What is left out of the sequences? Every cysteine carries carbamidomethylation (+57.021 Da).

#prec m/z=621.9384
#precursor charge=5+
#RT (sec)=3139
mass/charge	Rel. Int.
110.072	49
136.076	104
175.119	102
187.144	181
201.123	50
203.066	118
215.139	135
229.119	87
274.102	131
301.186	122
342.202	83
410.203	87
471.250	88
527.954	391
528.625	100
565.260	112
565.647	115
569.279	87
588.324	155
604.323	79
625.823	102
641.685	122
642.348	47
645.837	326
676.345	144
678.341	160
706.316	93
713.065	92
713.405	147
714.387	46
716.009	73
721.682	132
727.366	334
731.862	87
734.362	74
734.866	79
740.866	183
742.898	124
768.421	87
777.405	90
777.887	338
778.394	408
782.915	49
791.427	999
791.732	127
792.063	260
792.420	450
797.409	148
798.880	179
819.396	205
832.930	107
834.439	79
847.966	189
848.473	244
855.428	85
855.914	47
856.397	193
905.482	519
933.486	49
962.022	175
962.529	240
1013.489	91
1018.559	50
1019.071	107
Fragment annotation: {"175.119": "y1 +R", "714.387": "y11++", "742.898": "y12++ +G", "791.427": "y13++ +P", "527.954": "y13+++", "847.966": "y14++ +L", "565.647": "y14+++", "905.482": "y15++ +D", "962.022": "y16++ +I", "641.685": "y16+++", "1018.559": "y17++ +L", "713.065": "y18+++ +T", "856.397": "b8", "782.915": "y13-NH3++", "342.202": "internal LID", "110.072": "imm(H)", "713.405": "y18+++ isotope", "848.473": "y14++ isotope", "962.529": "y16++ isotope"}
Suggested sequence: VNNNRGNSLTLIDLPGHESLRLQFLER
Reliability: good, 90%
Not ruled out: none found
Chemical formula: C134H221N43O42
Error: +2.5 ppm
Intensity explained: 38%
Backbone bonds with an ion: 10 of 26
Species: Homo sapiens
Precursor neutral mass: 3104.656 Da
Order taken from the database: V1-S8, H17-E26

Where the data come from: The sample originates from Homo sapiens. The digest was prepared with trypsin. Acquired with HCD fragmentation.